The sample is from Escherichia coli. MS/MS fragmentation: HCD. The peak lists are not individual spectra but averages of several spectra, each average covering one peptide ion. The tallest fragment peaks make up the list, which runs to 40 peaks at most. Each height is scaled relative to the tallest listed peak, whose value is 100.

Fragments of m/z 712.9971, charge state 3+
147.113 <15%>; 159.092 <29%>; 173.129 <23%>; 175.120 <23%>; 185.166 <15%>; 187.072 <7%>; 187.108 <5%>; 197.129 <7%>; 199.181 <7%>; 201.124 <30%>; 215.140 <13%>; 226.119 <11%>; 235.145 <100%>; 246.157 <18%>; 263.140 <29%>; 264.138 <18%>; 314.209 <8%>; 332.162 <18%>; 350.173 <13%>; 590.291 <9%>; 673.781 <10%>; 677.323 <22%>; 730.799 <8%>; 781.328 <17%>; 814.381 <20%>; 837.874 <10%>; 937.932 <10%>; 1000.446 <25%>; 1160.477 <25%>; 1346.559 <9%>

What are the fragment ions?
y1 +R = 175.120, y2 +A = 246.157, y5 +SQE = 590.291, y6 +S = 677.323, y7 +H = 814.381, y9 +GE = 1000.446, y10 +C(+57.02) = 1160.477, y11 +W = 1346.559, y11++ = 673.781, y12++ +N = 730.799, y13++ +T = 781.328, y14++ +L = 837.874, y16++ +SL = 937.932, b2 +YV = 263.140, b3 +S = 350.173, b3-H2O = 332.162, a2 = 235.145, int(SL-CO) = 173.129, int(GE) = 187.072, int(VS) = 187.108, int(LT-H2O) = 197.129, int(SL) = 201.124, int(LT) = 215.140, int(SLL) = 314.209, imm. W = 159.092

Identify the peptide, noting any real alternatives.
#1 YVSLLTNWC(+57.02)GEHSSQEAR, probability 0.99

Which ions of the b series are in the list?
b2 and b3.